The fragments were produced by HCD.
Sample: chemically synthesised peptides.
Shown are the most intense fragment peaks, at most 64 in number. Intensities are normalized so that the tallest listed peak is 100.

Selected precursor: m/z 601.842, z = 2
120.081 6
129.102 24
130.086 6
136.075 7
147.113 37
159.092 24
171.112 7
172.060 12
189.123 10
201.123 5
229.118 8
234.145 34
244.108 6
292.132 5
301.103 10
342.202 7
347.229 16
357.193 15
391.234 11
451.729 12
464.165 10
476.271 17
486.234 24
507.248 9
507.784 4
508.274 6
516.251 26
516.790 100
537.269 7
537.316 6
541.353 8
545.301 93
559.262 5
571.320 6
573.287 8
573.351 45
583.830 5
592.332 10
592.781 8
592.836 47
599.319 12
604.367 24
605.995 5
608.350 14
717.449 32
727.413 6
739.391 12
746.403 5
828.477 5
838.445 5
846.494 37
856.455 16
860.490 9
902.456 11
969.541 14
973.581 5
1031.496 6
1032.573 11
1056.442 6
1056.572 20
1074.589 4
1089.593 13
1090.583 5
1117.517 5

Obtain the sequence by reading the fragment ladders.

The precursor at m/z 601.842, charge 2+, has a neutral mass of 1201.669 Da.

The y ladder begins at 19.018 (water plus a proton) and is read from the C-terminus:
y1 147.113: +128.095 = K
y2 234.145: +87.032 = S
y3 347.229: +113.084 = L/I
y4 476.271: +129.042 = E
y5 604.367: +128.096 = K
y6 717.449: +113.082 = L/I
y7 846.494: +129.045 = E
y8 1032.573: +186.079 = W
y9 1089.593: +57.020 = G
Whole peptide (MH+) minus the last y ion: 113.08 = L/I

b series, reading in from the N-terminus, initial value a proton (1.007):
b2 171.112: +170.105 = a gap that could be A + V, or G + L/I
b3 357.193: +186.081 = W
b4 486.234: +129.041 = E
b5 599.319: +113.085 = L/I
b6 727.413: +128.094 = K
b7 856.455: +129.042 = E
b8 969.541: +113.086 = L/I
b9 1056.572: +87.031 = S
MH+ less water exceeds the last b ion by 128.09, corresponding to K

The peptide comes out as LGWELKELSK, calculated mass 1201.671 Da. The steps do not tell L from I, so the letters chosen there are not shown by the ladders.

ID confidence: 99%
Marked peaks:
* 147.113 = y1
* 234.145 = y2
* 347.229 = y3
* 476.271 = y4
* 604.367 = y5
* 717.449 = y6
* 846.494 = y7
* 1032.573 = y8
* 516.790 = y8^2+
* 1089.593 = y9
* 545.301 = y9^2+
* 171.112 = b2
* 357.193 = b3
* 486.234 = b4
* 599.319 = b5
* 727.413 = b6
* 856.455 = b7
* 969.541 = b8
* 1056.572 = b9
* 129.102 = y1-18
* 130.086 = y1-17
* 828.477 = y7-18
* 507.784 = y8-18^2+
* 508.274 = y8-17^2+
* 838.445 = b7-18
* 571.320 = a5
* 592.836 = precursor-18^2+
* 201.123 = internal LS
* 244.108 = internal GW
* 159.092 = W immonium